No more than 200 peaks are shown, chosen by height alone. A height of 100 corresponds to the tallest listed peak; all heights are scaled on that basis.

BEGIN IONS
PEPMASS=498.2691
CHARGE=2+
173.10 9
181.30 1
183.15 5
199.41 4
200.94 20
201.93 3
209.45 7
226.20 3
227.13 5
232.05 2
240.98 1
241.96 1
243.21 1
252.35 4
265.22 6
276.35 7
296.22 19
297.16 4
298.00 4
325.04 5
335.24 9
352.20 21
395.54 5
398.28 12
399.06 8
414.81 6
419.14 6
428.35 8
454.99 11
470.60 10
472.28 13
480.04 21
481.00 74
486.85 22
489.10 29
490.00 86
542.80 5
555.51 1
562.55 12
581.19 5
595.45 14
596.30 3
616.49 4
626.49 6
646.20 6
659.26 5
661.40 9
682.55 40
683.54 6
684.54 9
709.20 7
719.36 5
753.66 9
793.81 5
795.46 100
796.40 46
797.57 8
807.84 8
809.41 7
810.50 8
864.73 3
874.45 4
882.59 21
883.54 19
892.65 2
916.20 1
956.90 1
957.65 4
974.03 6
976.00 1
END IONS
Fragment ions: 795.46 [y7]; 481.00 [y4]; 796.40 [y7 M+1]; 682.55 [y6]; 489.10 [precursor-H2O(2+)]; 352.20 [y3]; 882.59 [y8]; 200.94 [b2]; 296.22 [b3-H2O]; 595.45 [y5]; 398.28 [y7(2+)]; 173.10 [a2]; 335.24 [y3-NH3]; 265.22 [y2]; 626.49 [b6-H2O]; 683.54 [y6 M+1]; 183.15 [b2-H2O]; 596.30 [y5 M+1]
Peptide matches:
1) ISLSNESNK(+4) (prob. 99%)
Modifications: a SILAC label on K9
Calculated mass: 994.5233 Da
Explained intensity: 52%
Cleavages seen: 7 of 8
Protein's organism: Homo sapiens

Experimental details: The sample comes from Homo sapiens. The sample: strain: Flp-In T-REx 293; material: cells; time: 3 h induction. Digestion enzyme: trypsin. The instrument in this experiment was LTQ Orbitrap Elite. Fragment masses are of low resolution, good to about 0.5 m/z.